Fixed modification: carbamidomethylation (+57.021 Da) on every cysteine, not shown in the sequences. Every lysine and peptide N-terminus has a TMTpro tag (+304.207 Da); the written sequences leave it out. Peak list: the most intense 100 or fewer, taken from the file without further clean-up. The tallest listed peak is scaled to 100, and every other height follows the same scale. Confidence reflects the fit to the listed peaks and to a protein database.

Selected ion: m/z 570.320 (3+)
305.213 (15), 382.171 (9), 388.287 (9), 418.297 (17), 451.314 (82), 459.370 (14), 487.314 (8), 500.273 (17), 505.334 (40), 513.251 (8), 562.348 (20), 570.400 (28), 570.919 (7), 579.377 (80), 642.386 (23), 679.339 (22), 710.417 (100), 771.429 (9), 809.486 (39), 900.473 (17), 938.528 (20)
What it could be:
1. LSHEEVMQK: probable, 90%
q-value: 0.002
Source protein: Required for meiotic nuclear division protein 1 homolog (RMND1, Q9NWS8)
Protein positions: 344-352
Observed mass: 1707.938 Da
Order not fixed by the main ion series: none
Peak assignments: 710.417 y3, 451.314 y1, 579.377 y2, 505.334 b2, 809.486 y4, 642.386 b3, 938.528 y5, 562.348 y2-NH3, 418.297 b1, 900.473 b5, 500.273 b6^2+, 305.213 tag ion, 771.429 b4, 487.314 b2-H2O

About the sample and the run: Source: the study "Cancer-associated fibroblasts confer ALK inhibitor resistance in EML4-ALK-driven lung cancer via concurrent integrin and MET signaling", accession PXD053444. Taxonomy: Homo sapiens. Recorded for this sample: run type: fraction series; extract: whole proteome (no phospho-enrichment); tmt channels: vehicle (DMSO) or ALK inhibitor (AL1), monoculture or coculture with fibroblasts, 4 replicates each; fraction: 13. The protein sample was treated with trypsin for digestion. Recorded on Q Exactive.